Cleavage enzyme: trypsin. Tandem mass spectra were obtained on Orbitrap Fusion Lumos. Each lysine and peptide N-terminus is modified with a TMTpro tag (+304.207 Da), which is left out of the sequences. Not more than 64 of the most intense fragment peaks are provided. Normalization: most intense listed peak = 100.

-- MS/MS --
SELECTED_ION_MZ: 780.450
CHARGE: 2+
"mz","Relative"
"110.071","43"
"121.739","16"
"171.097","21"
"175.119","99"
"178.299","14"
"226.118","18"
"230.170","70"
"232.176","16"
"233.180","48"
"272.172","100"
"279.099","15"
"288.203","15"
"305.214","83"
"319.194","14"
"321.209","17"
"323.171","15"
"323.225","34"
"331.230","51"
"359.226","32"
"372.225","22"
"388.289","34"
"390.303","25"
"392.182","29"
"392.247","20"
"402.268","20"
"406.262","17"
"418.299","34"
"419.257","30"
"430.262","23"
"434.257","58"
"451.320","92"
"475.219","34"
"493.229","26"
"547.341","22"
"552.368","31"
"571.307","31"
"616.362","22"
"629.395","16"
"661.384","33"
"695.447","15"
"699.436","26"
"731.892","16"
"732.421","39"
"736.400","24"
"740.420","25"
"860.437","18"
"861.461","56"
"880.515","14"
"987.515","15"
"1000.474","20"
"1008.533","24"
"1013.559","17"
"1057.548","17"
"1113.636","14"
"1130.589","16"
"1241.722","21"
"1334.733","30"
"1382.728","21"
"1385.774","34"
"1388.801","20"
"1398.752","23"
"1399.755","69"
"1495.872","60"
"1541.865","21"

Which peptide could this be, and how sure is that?
ELNAEFTK
Match probability: 99%

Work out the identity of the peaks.
305.214: intact tag, 406.262: a1+, 434.257: b1+, 451.320: y1+, 547.341: b2+, 552.368: y2+, 661.384: b3+, 699.436: y3+, 732.421: b4+, 861.461: b5+, 1008.533: b6+, 1013.559: y6+